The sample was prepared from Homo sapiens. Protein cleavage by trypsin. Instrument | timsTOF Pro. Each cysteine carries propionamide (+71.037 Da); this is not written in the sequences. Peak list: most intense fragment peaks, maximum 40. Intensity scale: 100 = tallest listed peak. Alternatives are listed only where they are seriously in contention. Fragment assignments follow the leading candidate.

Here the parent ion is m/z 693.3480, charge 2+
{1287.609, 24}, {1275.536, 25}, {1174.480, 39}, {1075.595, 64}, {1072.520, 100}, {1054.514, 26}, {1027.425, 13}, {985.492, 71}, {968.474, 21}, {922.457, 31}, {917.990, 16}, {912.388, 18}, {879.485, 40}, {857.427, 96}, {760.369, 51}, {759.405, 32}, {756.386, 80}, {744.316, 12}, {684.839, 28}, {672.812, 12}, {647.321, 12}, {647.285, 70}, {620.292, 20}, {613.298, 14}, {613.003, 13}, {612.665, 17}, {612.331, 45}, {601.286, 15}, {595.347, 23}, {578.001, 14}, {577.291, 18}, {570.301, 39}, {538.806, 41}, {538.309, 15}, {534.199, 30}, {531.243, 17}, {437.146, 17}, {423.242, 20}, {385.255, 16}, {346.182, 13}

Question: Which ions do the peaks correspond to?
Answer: [(423.242, "y3"), (570.301, "y4"), (577.291, "y9-H2O++"), (684.839, "parent-NH3++"), (756.386, "y5"), (857.427, "y6"), (968.474, "y7-NH3"), (985.492, "y7"), (1054.514, "y8-H2O"), (1072.520, "y8")]

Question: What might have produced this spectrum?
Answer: VDVSQTWFTFR (confidence 0.99)

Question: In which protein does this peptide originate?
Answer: Isoform 3 of Proto-oncogene tyrosine-protein kinase Src (SRC, P12931-3), residues 120 to 130.

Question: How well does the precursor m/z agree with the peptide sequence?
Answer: The calculated value is m/z 693.3461, and the resulting error is +2.8 ppm.

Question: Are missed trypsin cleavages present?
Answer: No missed cleavages.